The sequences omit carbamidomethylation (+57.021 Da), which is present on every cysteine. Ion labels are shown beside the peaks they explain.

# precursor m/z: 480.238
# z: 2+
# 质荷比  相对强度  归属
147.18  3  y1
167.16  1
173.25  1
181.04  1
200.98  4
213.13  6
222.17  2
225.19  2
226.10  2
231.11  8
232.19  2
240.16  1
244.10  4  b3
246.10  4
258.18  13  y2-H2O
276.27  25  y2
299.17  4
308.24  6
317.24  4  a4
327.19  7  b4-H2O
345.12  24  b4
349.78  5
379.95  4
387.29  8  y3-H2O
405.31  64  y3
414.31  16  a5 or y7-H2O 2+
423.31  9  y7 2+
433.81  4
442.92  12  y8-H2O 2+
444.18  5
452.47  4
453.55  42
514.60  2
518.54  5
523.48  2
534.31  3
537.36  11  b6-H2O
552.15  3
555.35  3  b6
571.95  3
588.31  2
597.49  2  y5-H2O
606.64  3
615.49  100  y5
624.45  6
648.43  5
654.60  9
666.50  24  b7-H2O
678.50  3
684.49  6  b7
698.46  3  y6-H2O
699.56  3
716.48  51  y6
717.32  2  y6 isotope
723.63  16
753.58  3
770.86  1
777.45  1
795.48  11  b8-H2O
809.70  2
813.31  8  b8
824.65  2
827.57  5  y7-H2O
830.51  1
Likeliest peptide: GGETPIEEK - 0.99
Modifications: none
Formula: C40H66N10O17
Share of listed intensity explained: 70%
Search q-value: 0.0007
Source protein: Teichoic acid poly(glycerol phosphate) polymerase (tagF, P13485)
Protein positions: 211-219
Neutral mass: 958.461 Da
Order taken from the database: P5-I6

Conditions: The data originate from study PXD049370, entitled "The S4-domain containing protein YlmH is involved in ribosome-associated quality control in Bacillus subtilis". Sample source (organism): Bacillus subtilis subsp. subtilis str. 168. The study looks for new ribosome rescue factors in Bacillus subtilis and identifies YlmH as a ribosome-associated quality control factor. Proteomics of anti-FLAG pull-downs (YlmH-FLAG, other tagged proteins and an untagged control) confirmed that YlmH co-purifies with 50S ribosomal subunit proteins. The sample: strain: 168; material: cells; medium: LB; extract: anti-FLAG affinity pull-down, in-gel tryptic digest. The proteins underwent trypsin digestion. The mass spectrometer used for acquisition was Q Exactive Plus. MS2 resolution: low (0.5 m/z tolerance).